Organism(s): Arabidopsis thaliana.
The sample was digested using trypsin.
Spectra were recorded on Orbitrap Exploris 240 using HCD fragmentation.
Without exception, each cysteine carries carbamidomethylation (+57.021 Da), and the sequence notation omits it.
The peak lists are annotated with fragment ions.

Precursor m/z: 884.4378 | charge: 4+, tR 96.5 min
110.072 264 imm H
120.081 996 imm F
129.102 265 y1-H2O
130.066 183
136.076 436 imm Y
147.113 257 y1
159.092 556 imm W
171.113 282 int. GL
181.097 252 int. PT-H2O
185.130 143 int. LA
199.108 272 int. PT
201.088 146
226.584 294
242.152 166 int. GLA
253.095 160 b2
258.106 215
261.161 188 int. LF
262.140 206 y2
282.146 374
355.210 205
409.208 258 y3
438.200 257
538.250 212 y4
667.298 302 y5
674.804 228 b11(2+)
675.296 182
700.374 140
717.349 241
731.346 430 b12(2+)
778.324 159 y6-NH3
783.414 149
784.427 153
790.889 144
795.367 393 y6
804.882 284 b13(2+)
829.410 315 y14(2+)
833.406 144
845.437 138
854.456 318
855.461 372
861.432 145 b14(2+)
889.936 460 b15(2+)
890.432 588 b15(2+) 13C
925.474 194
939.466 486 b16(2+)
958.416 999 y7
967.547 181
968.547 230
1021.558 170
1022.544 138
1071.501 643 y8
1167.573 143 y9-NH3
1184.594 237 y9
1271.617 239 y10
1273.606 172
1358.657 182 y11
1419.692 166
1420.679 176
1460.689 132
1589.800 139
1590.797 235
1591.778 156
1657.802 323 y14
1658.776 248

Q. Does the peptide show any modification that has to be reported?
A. Yes. Mods: deamidation on N7.

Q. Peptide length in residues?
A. A total of 30 residues.

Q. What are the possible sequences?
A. HDDYKFN[Deamidated]GLAWLFLGVPTTSSLLYQEEFDK - 0.85

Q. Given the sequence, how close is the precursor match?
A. We calculate m/z 884.4331, so the error is +5.4 ppm.